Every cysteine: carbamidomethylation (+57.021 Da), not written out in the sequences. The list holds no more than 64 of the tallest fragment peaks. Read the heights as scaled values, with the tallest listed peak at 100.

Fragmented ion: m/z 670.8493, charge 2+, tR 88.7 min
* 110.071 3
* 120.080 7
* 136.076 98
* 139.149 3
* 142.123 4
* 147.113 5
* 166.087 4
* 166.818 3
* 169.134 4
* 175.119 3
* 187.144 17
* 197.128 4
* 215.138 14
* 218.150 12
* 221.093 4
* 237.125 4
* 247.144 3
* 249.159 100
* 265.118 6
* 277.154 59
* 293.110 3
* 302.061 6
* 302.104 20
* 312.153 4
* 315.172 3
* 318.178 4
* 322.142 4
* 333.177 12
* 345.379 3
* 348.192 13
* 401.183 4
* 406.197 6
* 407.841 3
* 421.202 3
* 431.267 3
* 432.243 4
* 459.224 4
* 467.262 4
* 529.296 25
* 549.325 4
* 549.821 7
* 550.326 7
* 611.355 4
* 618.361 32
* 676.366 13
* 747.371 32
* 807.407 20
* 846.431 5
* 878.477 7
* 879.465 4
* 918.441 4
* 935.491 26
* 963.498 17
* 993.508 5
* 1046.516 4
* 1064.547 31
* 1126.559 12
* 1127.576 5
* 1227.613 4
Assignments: 147.11 is y1; 432.24 is y4; 747.37 is y7; 846.43 is y8; 993.51 is y9; 1064.55 is y10; 277.15 is b2; 348.19 is b3; 249.16 is a2; 169.13 is internal VP-CO; 197.13 is internal VP; 247.14 is internal FV; 431.27 is internal LAFV; 120.08 is imm(F); 136.08 is imm(Y)
First choice: YLAFVPMSGVEK [95%]
Modified residues: none
Calculated mass: 1339.6846 Da
Error: -0.4 ppm
Species: Liquorilactobacillus hordei
Observed mass: 1339.684 Da
Order taken from the database: Y1-L2, P6-S8, G9-E11

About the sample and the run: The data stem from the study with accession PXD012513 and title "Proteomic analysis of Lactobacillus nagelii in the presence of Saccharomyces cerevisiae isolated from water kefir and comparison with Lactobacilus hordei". The sample: organism: Liquorilactobacillus hordei; strain: TMW 1.1822; material: whole culture cells; treatment: none (single culture); time: 10 hour; medium: water kefir medium. Cleaved with trypsin. Fragmentation: HCD; instrument: Q Exactive HF.